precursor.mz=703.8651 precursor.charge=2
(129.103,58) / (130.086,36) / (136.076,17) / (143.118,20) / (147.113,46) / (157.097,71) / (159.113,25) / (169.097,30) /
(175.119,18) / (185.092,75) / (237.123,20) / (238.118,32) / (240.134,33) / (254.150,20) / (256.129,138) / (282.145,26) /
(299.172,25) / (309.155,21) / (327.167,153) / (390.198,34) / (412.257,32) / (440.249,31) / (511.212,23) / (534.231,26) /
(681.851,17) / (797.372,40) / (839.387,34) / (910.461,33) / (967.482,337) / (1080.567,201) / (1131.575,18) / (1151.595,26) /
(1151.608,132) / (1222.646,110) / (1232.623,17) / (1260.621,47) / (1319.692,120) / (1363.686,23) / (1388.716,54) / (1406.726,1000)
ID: no reliable match
Measured neutral mass: 1405.716 Da

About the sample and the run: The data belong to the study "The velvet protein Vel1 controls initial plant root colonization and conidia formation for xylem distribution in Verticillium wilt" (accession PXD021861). Sample source (organism): Verticillium dahliae JR2. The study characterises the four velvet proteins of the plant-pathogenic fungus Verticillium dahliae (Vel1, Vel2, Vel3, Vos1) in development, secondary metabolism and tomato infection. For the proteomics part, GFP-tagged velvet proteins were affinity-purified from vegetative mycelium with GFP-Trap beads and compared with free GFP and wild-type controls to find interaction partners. Sample conditions: strain: JR2; material: mycelium; medium: potato dextrose medium; time: 72 h growth; extract: GFP-Trap affinity pull-down. The protease used was trypsin. MS instrument: Q Exactive HF. Where isotope peaks gave a fragment's charge, it was converted to its singly charged m/z.